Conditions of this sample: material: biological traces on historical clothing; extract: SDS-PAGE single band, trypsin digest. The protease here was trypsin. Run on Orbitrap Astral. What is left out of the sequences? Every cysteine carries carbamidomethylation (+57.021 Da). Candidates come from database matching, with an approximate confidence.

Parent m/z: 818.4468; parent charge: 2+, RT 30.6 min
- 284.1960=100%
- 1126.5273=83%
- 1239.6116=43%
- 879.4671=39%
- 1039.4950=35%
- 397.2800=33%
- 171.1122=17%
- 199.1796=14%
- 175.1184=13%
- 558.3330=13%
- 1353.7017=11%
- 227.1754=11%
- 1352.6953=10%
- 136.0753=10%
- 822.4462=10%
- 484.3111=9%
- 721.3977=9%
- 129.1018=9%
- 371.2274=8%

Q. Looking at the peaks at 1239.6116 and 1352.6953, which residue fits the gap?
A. A difference of 113.0837 is observed; it matches leucine or isoleucine (L/I), residue mass 113.0841.

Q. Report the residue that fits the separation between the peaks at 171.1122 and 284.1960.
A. The difference is 113.0838, which corresponds to leucine or isoleucine (L/I), residue mass 113.0841.

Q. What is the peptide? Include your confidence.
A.
- GLILLSCGTYGNVLR	99%

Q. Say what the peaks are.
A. 136.08: immonium Y; 171.11: b2; 175.12: y1; 199.18: internal LI-CO; 227.18: internal LI; 284.20: b3; 397.28: b4; 558.33: y5; 721.40: y6; 822.45: y7; 879.47: y8; 1039.50: y9; 1126.53: y10; 1239.61: y11; 1352.70: y12; 1353.70: y12 iso1

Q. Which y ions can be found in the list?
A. y1, y5, y6, y7, y8, y9, y10, y11 and y12.

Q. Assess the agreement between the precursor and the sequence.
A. A theoretical m/z of 818.4480 puts the error at -1.4 ppm.

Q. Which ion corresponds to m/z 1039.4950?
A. The signal at m/z 1039.4950 is annotated y9: the last 9 residues (CGTYGNVLR), charge 1+.

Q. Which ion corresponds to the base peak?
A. Ion b3 is the peak at m/z 284.1960: the first 3 residues (GLI), charge 1+.